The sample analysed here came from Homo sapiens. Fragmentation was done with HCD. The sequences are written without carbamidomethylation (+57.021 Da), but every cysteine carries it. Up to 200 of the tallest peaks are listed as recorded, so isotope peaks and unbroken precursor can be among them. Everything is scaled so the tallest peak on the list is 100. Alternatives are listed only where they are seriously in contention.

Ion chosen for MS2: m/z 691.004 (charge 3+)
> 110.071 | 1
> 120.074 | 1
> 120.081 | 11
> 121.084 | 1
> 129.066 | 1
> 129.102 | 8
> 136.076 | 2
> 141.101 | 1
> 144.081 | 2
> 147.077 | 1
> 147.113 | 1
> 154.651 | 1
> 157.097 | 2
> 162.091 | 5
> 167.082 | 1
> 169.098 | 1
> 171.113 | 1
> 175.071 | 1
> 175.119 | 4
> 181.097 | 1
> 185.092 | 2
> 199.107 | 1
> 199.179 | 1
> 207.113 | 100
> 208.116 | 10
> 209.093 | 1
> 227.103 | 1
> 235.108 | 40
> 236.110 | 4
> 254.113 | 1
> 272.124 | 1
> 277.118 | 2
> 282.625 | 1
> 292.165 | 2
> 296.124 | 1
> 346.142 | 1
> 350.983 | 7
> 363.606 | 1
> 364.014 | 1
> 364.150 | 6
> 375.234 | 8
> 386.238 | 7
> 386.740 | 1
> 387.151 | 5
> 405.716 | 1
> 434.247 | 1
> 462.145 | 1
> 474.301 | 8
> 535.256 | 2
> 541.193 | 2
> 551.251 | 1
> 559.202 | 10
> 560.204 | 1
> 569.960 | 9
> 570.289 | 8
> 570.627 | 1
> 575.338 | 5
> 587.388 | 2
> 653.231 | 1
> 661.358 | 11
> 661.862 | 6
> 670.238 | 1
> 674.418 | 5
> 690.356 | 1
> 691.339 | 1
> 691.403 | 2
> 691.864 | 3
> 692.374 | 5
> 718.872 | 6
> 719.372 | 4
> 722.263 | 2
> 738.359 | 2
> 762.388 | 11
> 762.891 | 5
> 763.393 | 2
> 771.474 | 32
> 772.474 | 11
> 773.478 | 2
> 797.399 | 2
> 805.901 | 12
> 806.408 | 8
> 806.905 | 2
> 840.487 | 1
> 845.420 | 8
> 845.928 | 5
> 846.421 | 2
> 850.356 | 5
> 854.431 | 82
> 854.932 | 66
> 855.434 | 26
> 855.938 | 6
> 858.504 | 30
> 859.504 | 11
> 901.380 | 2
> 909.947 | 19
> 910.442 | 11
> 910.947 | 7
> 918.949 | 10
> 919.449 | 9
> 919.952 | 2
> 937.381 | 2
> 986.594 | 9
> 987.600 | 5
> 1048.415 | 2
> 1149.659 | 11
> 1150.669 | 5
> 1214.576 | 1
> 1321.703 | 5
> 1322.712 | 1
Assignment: SFEPSSDGDYKSPSLVSLR (99%)
Elemental formula: C90H139N23O33; Protein: Homeobox protein aristaless-like 3 (ALX3, O95076); Residues: 311-329; Protein's organism: Homo sapiens; Precursor neutral mass: 2069.990 Da; Order not fixed by the main ion series: S1-F2, G8-D9, S17-L18
Assignments:
F immonium	120.081
F immonium M+1	121.084
Y immonium	136.076
SS-CO internal	147.077
PS-CO internal	157.097
PS-H2O internal	167.082
SS internal	175.071
y1	175.119
PS internal	185.092
EP-CO internal	199.107
a2	207.113
a2 M+1	208.116
EP-H2O internal	209.093
EP internal	227.103
b2	235.108
b2 M+1	236.110
PSS-H2O internal	254.113
PSS internal	272.124
FE internal	277.118
YK internal	292.165
b3-H2O	346.142
b3	364.150
y3	375.234
y7++	386.238
y7++ M+1	386.740
PSSD internal	387.151
y4	474.301
PSSDGD internal	559.202
PSSDGD internal M+1	560.204
y16+++	569.960
y10++	575.338
y5	587.388
y12++	661.358
y12++ M+1	661.862
y6	674.418
y13++	718.872
y13++ M+1	719.372
y14++	762.388
y14++ M+1	762.891
y14++ M+2	763.393
y7	771.474
y7 M+1	772.474
y7 M+2	773.478
y15-NH3++	797.399
y15++	805.901
y15++ M+1	806.408
y15++ M+2	806.905
y8-H2O	840.487
y16-H2O++	845.420
y16-H2O++ M+1	845.928
y16++	854.431
y16++ M+1	854.932
y16++ M+2	855.434
y16++ M+3	855.938
y8	858.504
y8 M+1	859.504
y17-H2O++	909.947
y17-H2O++ M+1	910.442
y17-H2O++ M+2	910.947
y17++	918.949
y17++ M+1	919.449
y17++ M+2	919.952
y9	986.594
y9 M+1	987.600
y10	1149.659
y10 M+1	1150.669
y12	1321.703
y12 M+1	1322.712